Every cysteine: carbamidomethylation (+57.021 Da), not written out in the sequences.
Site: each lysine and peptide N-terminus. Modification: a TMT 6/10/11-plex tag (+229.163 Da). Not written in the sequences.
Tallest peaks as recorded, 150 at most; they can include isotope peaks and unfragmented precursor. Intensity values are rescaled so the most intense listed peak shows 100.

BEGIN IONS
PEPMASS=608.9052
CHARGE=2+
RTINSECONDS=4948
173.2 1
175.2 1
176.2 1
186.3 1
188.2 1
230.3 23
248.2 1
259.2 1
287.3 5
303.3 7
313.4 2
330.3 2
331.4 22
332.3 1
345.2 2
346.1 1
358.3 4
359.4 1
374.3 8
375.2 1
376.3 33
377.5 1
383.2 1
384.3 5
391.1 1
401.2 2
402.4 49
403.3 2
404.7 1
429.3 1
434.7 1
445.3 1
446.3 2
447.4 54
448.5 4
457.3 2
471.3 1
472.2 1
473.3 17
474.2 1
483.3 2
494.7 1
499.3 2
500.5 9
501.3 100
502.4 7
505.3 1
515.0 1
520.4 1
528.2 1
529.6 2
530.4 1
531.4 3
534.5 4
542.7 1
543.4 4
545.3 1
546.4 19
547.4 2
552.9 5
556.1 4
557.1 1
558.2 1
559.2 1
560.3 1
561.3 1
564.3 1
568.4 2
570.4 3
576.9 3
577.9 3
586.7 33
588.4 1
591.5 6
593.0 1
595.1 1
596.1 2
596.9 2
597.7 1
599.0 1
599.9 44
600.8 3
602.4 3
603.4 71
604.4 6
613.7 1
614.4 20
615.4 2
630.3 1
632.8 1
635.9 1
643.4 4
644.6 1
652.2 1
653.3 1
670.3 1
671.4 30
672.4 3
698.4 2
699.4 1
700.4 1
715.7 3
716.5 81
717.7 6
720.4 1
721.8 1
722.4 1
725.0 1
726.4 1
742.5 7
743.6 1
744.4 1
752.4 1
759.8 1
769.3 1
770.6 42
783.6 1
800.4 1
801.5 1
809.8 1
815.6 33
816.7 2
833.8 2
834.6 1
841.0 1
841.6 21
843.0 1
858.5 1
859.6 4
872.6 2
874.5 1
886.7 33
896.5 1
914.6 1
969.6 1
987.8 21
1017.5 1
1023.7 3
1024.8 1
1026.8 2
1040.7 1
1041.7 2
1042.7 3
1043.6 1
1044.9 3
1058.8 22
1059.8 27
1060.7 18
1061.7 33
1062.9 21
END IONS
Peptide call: TAVLGVAK [secure, 99%]
Formula: C50[13C]8H103N11[15N]2O14
Theoretical neutral mass: 1215.7957 Da
Precursor error: +0.2 ppm
Intensity explained: 66%
Backbone bonds with an ion: 7 of 7
Source protein: Adaptor protein complex 1/2 (AP-1/2) (PAPYR_2423, A0ABQ8UQC8)
Taxon: Paratrimastix pyriformis
Order not fixed by the main ion series: none
Labelled peaks:
| m/z | ion |
|---|---|
| 376.3 | y1 |
| 447.4 | y2 |
| 546.4 | y3 |
| 603.4 | y4 |
| 716.5 | y5 |
| 815.6 | y6 |
| 886.7 | y7 |
| 331.4 | b1 |
| 402.4 | b2 |
| 501.3 | b3 |
| 614.4 | b4 |
| 671.4 | b5 |
| 770.6 | b6 |
| 841.6 | b7 |
| 358.3 | y1-H2O |
| 384.3 | b2-H2O |
| 303.3 | a1 |
| 374.3 | a2 |
| 473.3 | a3 |
| 643.4 | a5 |
| 742.5 | a6 |
| 599.9 | p-H2O^2 |
| 359.4 | y1-H2O M+1 |
| 377.5 | y1 M+1 |
| 403.3 | b2 M+1 |
| 448.5 | y2 M+1 |
| 502.4 | b3 M+1 |
| 547.4 | y3 M+1 |
| 604.4 | y4 M+1 |
| 615.4 | b4 M+1 |
| 672.4 | b5 M+1 |
| 717.7 | y5 M+1 |
| 816.7 | y6 M+1 |

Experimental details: The sample under study is from Paratrimastix pyriformis. Conditions of this sample: material: cells; tmt channels: differential centrifugation subcellular fractions (LOPIT). Peptides were produced with trypsin as the protease. Precursors were fragmented using CID; instrument: Orbitrap Fusion. Fragments were measured at unit resolution, so match them within 0.5 m/z.